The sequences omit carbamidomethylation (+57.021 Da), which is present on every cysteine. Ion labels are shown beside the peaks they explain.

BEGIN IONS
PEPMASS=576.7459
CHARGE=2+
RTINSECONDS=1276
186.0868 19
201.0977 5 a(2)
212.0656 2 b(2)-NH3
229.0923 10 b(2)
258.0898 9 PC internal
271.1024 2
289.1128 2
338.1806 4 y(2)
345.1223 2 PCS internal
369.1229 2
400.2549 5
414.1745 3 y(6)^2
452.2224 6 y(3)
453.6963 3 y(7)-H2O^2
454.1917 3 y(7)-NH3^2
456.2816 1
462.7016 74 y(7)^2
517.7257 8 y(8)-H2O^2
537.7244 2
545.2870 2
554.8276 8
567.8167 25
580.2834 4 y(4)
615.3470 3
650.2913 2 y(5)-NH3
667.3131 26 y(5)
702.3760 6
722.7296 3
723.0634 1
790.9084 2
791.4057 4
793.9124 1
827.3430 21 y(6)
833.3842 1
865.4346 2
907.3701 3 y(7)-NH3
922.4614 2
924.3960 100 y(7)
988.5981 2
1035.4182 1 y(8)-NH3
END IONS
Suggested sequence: [Carbamyl]-GQPCSQNYR
ID confidence: very strong, 99%
Next best: none found
Chemical formula: C45H69N17O17S
Intensity explained: 75%
Cleavages seen: 6 of 8
Measured neutral mass: 1151.477 Da
Residues the ladder does not order: G1-Q2, Y8-R9

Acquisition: The sample derives from Homo sapiens. BT-474 cell lysates digested; full proteome fractionated by hydrophilic strong anion exchange (24 fractions) and phosphopeptides enriched and fractionated (4 fractions); LC-MS/MS on a Q Exactive. Recorded for this sample: strain: BT-474; material: cultured breast cancer cells; extract: full proteome, hydrophilic strong anion exchange fractionation; fraction: 2. Digested with trypsin. Fragmentation type: HCD.